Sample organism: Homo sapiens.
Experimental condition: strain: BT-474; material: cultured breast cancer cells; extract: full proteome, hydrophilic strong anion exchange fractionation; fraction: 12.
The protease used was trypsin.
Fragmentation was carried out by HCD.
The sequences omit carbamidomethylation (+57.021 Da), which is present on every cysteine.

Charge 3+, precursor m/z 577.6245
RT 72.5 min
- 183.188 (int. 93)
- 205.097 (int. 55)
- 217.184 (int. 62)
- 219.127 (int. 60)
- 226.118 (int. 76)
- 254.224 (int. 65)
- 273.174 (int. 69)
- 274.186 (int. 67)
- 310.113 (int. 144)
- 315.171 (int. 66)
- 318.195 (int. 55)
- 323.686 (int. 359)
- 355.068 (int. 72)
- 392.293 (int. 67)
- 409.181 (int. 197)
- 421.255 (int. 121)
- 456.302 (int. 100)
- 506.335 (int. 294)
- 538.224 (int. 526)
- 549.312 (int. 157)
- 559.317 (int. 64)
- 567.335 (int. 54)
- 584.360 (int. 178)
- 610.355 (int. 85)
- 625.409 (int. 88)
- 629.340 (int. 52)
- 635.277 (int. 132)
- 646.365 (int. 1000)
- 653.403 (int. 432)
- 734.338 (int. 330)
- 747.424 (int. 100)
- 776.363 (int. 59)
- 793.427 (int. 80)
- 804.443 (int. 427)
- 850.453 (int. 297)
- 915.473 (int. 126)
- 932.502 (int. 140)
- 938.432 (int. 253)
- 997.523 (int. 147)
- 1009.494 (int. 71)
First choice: [+43.0058]-EHVEPVFGFPQFVR, probability 99%
Modifications: carbamylation on the N-terminus; Molecular formula: C82H115N21O21; Calculated monoisotopic mass: 1729.8576 Da; Precursor error: -3.4 ppm; Bond coverage: 11 of 13; Source protein: Ribonuclease H2 subunit A (RNASEH2A, O75792); Observed mass: 1729.852 Da; Order not shown by the fragments: E1-H2, V13-R14
Peaks accounted for:
m/z 274.186: y(2)
m/z 421.255: y(3)
m/z 549.312: y(4)
m/z 646.365: y(5)
m/z 323.686: y(5)++
m/z 793.427: y(6)
m/z 850.453: y(7)
m/z 997.523: y(8)
m/z 310.113: b(2)
m/z 409.181: b(3)
m/z 205.097: b(3)++
m/z 538.224: b(4)
m/z 635.277: b(5)
m/z 734.338: b(6)
m/z 938.432: b(8)
m/z 629.340: y(5)-NH3
m/z 315.171: y(5)-NH3++
m/z 226.118: internal PQ